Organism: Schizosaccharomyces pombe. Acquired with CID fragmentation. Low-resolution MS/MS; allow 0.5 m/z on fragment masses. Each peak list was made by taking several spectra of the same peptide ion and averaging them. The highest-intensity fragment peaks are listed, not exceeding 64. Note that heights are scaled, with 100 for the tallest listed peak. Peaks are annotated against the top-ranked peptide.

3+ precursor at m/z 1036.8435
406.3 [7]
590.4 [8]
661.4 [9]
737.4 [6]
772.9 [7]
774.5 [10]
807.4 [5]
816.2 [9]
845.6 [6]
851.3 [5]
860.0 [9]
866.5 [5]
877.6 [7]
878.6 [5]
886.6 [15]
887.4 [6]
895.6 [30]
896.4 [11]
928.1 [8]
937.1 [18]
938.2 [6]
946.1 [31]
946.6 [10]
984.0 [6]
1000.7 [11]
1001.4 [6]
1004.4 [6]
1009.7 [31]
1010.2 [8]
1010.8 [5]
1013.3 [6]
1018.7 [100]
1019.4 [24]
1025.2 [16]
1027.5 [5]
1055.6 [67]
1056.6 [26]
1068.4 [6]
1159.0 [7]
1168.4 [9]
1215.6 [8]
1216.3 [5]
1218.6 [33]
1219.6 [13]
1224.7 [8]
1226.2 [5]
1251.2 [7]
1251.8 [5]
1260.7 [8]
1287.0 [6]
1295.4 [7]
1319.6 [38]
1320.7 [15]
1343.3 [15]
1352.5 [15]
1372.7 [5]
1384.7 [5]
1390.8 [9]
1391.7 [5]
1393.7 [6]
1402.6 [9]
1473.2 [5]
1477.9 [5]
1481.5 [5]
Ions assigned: [(1018.7, "b18-18(2+)"), (1055.6, "y11"), (1319.6, "y13"), (1218.6, "y12"), (946.1, "b17(2+)"), (895.6, "b16(2+)"), (1056.6, "y11 13C"), (937.1, "b17-18(2+)"), (1320.7, "y13 13C"), (886.6, "b16-18(2+)"), (1343.3, "b25-18(2+) or y26-18(2+)"), (1352.5, "y26(2+) or b25(2+)"), (1219.6, "y12 13C"), (774.5, "y8"), (860.0, "b15(2+)"), (1390.8, "y14"), (1402.6, "b26(2+)"), (1168.4, "b21(2+)"), (661.4, "y7"), (816.2, "b14(2+)"), (1215.6, "b22-18(2+)"), (1224.7, "b22(2+)"), (590.4, "y6"), (1159.0, "b21-18(2+)"), (772.9, "b13(2+)"), (1251.2, "b23-18(2+)"), (1393.7, "b26-18(2+)"), (1001.4, "a8"), (845.6, "y9"), (984.0, "y20(2+)"), (807.4, "b14-18(2+)"), (1027.5, "b18(2+)"), (1391.7, "y14 13C"), (1477.9, "y15")]
Rank 1: YQNPPHYEIESDASSATYPLAIAAITGTK
Probability correct: 99%
Modified residues: none; Molecular formula: C139H210N34O47; Share of listed intensity explained: 70%; Bond coverage: 12 of 28; Protein match: Pentafunctional AROM polypeptide (aro1, Q9P7R0); Location: 632-660; Order not shown by the fragments: Y1-I9, E10-A13, P19-L20, A24-T26, G27-K29